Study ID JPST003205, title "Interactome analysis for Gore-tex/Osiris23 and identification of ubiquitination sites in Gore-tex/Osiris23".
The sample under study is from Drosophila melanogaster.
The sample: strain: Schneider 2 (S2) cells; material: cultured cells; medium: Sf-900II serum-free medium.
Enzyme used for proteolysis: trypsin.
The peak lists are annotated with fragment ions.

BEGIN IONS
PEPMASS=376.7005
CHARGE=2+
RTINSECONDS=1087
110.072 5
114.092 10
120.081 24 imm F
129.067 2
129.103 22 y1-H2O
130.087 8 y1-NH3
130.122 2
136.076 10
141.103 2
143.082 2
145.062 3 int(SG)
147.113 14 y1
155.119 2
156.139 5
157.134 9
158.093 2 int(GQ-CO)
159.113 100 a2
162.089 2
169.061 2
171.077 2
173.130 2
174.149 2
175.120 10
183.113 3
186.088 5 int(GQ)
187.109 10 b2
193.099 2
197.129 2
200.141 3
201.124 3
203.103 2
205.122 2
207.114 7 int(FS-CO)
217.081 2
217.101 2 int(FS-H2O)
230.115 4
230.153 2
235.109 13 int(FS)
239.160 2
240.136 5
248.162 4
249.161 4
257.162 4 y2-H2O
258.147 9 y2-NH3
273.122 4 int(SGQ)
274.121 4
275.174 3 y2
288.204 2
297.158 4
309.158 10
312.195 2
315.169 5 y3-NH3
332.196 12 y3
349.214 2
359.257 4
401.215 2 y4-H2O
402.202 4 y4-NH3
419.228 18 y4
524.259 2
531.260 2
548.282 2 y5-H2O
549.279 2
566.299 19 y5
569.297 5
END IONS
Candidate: SVFSGQK
Estimated probability: 99%
Molecular formula: C33H53N9O11; Calculated monoisotopic mass: 751.3865 Da; Mass error: -0.0 ppm; Share of listed intensity explained: 67%; Bond coverage: 5 of 6; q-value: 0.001; From protein: Zinc finger protein indra (indra, Q8IRH5); Location: 30-36; Taxon: Drosophila melanogaster; Observed mass: 751.386 Da